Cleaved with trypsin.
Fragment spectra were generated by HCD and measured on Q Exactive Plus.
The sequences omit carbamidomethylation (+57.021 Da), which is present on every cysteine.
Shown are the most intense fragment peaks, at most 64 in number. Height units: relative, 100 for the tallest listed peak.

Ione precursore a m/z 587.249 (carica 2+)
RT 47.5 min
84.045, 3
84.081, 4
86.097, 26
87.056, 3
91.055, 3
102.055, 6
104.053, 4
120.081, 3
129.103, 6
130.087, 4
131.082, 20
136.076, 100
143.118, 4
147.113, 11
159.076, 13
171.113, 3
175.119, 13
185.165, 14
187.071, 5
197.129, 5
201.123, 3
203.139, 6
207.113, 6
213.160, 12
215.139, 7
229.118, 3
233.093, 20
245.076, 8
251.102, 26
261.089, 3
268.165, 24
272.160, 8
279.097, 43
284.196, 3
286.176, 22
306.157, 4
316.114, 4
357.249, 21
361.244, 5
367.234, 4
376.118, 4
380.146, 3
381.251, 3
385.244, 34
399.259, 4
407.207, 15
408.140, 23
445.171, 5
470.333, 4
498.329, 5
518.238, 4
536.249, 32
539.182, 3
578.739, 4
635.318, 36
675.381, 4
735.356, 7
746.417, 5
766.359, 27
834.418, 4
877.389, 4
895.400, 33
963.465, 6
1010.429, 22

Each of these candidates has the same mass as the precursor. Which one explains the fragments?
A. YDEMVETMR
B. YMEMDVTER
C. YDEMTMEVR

A, namely YDEMVETMR. b and y ion matches: 11 for A, 2 for B and 8 for C.

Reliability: very strong, 99%
Fragment ions: 136.076 = immonium Y, 279.097 = b2, 635.318 = y5, 895.400 = y7, 536.249 = y4, 766.359 = y6, 251.102 = a2, 408.140 = b3, 1010.429 = y8, 407.207 = y3, 175.119 = y1, 245.076 = internal DE, 102.055 = immonium E, 877.389 = y7-H2O, 306.157 = y2, 518.238 = y4-H2O, 104.053 = immonium M, 578.739 = precursor-NH3++, 376.118 = internal DEM, 229.118 = internal VE, 201.123 = internal VE-CO, 539.182 = b4, 261.089 = b2-H2O, 380.146 = a3, 84.045 = immonium E-H2O